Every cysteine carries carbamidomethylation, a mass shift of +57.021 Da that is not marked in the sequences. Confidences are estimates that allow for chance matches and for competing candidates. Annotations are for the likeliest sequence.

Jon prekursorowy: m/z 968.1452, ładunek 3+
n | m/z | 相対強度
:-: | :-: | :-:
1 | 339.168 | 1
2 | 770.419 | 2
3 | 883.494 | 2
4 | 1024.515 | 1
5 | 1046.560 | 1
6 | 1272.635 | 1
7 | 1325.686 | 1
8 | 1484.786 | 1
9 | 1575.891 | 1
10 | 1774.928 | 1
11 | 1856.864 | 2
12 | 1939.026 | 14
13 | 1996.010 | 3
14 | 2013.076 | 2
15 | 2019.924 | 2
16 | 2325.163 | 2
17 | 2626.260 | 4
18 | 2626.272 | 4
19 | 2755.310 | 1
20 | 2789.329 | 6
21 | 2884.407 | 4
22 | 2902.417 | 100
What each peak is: [(770.419, "y7+"), (883.494, "y8+ +L"), (1046.560, "y9+ +Y"), (1325.686, "y12+ +AAH"), (1996.010, "y17+"), (2325.163, "y20+ +SEL"), (2626.272, "y23+ +GDE"), (2789.329, "y24+ +Y"), (1856.864, "b16+"), (2019.924, "b17+ +Y"), (2902.417, "precursor+")]
Top hit: LYGDESELHFWTVAAHYLHSLSQAK (prob. 90%)
Theoretical neutral mass: 2901.4086 Da | Explained intensity: 80% | Cleavages seen: 8 of 24 | Taxon: Mus musculus | Order not shown by the fragments: G3-E5, S6-L8, H9-V13, A14-H16, H19-K25

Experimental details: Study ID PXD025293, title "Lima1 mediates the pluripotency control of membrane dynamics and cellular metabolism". Material from Mus musculus was analysed. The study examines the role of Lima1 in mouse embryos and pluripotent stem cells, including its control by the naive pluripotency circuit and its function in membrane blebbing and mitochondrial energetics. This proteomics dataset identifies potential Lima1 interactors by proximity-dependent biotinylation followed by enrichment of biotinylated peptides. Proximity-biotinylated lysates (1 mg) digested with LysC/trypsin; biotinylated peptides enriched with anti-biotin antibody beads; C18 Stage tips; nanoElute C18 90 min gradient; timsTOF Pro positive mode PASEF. Experimental condition: treatment: proximity-dependent biotinylation of Lima1 interactors; extract: anti-biotin antibody enrichment of biotinylated peptides. Protein cleavage by trypsin. The instrument was timsTOF Pro. The peak lists were processed by MaxQuant, which moves fragments of known charge to their 1+ m/z.